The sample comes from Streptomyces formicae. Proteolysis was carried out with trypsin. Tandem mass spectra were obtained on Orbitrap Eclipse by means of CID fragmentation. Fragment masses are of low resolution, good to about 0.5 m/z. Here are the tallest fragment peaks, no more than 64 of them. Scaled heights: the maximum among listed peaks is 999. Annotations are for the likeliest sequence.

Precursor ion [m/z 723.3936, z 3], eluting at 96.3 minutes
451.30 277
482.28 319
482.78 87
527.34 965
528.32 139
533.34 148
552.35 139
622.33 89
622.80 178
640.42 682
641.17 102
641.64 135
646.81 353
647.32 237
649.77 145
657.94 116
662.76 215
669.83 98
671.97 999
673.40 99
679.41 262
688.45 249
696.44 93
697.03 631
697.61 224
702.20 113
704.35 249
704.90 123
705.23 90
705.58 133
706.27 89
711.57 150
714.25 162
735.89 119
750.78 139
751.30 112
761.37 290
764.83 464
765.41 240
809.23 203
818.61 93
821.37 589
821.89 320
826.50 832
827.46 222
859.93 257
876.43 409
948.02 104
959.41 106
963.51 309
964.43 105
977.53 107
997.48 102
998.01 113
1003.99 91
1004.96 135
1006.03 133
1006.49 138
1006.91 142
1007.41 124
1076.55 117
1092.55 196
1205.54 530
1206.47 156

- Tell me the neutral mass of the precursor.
  Neutral mass = 3 × (m/z − 1.00728) = 2167.159 Da.

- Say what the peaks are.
  527.34 y5, 640.42 y6 +L, 826.50 y7 +W, 963.51 y8 +H, 482.28 y8^2, 1092.55 y9 +E, 646.81 y11^2 +TV, 704.35 y12^2 +D, 818.61 y14^2 +LD, 533.34 b2 +[TMTpro]-LD, 761.37 b4 +LD, 876.43 b5 +D, 977.53 b6 +T, 1076.55 b7 +V, 1205.54 b8 +E, 671.97 b9^2 +H, 764.83 b10^2 +W, 821.37 b11^2 +L, 948.02 b14^2 +PGV, 998.01 b15^2 +V, 528.32 y5 M+1, 827.46 y7 M+1, 964.43 y8 M+1, 1206.47 b8 M+1

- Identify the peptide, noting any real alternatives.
  [TMTpro]-LDLDDTVEHWLPGVVR (confidence 0.99)

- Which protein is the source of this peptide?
  D-alanyl-D-alanine carboxypeptidase (KY5_2683c, A0A291Q7J8), residues 109 to 124.

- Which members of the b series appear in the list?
  b2, b4, b5, b6, b7, b8, b9, b10, b11, b14 and b15.